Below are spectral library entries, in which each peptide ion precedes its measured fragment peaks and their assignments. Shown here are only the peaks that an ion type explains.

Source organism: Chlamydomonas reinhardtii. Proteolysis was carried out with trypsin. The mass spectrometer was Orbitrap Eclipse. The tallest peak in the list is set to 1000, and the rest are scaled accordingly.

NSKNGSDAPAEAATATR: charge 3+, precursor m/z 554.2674
169.097 / 142 = int(AP)
174.088 / 36 = a2
175.119 / 50 = y1
251.143 / 40 = y5-H2O 2+
276.166 / 65 = y2
298.140 / 322 = int(PAE)
330.177 / 35 = b3
347.203 / 132 = y3
369.177 / 127 = int(APAE)
379.159 / 53 = b8-NH3 2+
387.673 / 209 = b8 2+
435.227 / 136 = y9-H2O 2+
436.199 / 180 = b9 2+
440.214 / 45 = int(PAEAA)
444.232 / 1000 = y9 2+
448.251 / 460 = y4
471.717 / 172 = b10 2+
479.751 / 51 = y10 2+
519.289 / 669 = y5
527.234 / 70 = b11-H2O 2+
536.239 / 348 = b11 2+
541.259 / 36 = int(PAEAAT)
548.263 / 172 = parent-H2O 3+
563.245 / 59 = b12-NH3 2+
571.757 / 135 = b12 2+
590.326 / 751 = y6
607.275 / 46 = b13 2+
684.312 / 42 = b15-H2O 2+
701.359 / 61 = y7-H2O
703.300 / 224 = b7
719.368 / 602 = y7
756.326 / 160 = b8-H2O
757.312 / 131 = b8-NH3
772.392 / 56 = y8-H2O
774.337 / 757 = b8
790.405 / 472 = y8
887.458 / 359 = y9
942.428 / 118 = b10
Assignment confidence: 99%